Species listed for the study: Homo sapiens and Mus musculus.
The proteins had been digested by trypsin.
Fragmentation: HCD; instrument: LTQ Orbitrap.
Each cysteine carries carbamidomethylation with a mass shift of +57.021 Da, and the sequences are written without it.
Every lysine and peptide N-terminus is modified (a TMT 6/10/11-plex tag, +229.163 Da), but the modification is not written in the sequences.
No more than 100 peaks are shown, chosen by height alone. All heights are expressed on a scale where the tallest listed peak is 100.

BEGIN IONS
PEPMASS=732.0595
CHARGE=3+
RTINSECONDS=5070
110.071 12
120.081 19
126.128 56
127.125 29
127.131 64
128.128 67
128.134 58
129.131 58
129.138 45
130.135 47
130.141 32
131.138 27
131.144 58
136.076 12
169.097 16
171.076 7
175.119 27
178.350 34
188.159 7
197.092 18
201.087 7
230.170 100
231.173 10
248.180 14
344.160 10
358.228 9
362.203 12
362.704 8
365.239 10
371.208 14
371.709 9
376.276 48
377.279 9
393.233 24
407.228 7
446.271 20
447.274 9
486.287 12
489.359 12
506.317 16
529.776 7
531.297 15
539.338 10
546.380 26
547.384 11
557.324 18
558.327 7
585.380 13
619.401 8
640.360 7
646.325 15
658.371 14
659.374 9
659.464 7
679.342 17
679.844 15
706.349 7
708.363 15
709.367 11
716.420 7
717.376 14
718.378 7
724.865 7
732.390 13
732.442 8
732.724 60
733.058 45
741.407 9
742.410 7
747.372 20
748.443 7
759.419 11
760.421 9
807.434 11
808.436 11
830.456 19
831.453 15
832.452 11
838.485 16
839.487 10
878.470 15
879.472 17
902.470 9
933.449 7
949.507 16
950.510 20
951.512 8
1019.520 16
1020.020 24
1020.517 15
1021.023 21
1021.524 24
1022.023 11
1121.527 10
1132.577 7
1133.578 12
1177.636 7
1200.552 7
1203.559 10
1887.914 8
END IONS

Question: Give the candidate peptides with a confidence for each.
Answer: QAGATTASTGGLAAVFDTVAR, confident, 99%

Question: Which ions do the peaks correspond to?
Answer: 120.081 immonium F; 126.128 tag reporter; 127.125 tag reporter; 127.131 tag reporter; 128.128 tag reporter; 128.134 tag reporter; 129.131 tag reporter; 129.138 tag reporter; 130.135 tag reporter; 130.141 tag reporter; 131.138 tag reporter; 131.144 tag reporter; 175.119 y(1); 230.170 intact tag; 231.173 intact tag M+1; 358.228 b(1); 446.271 y(4); 447.274 y(4) M+1; 486.287 b(3); 557.324 b(4); 558.327 b(4) M+1; 640.360 b(5)-18; 658.371 b(5); 659.374 b(5) M+1; 708.363 y(6); 709.367 y(6) M+1; 741.407 b(6)-18; 742.410 b(6)-18 M+1; 759.419 b(6); 760.421 b(6) M+1; 807.434 y(7); 830.456 b(7); 831.453 b(7) M+1; 832.452 b(7) M+2; 878.470 y(8); 879.472 y(8) M+1; 949.507 y(9); 1132.577 b(11)

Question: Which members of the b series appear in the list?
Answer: b1, b3, b4, b5, b6, b7 and b11.

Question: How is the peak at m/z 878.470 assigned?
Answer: What appears at m/z 878.470 is y(8), namely the last 8 residues (AVFDTVAR), charge 1+.

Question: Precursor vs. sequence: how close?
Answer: Calculated m/z: 732.0604; error: -1.2 ppm.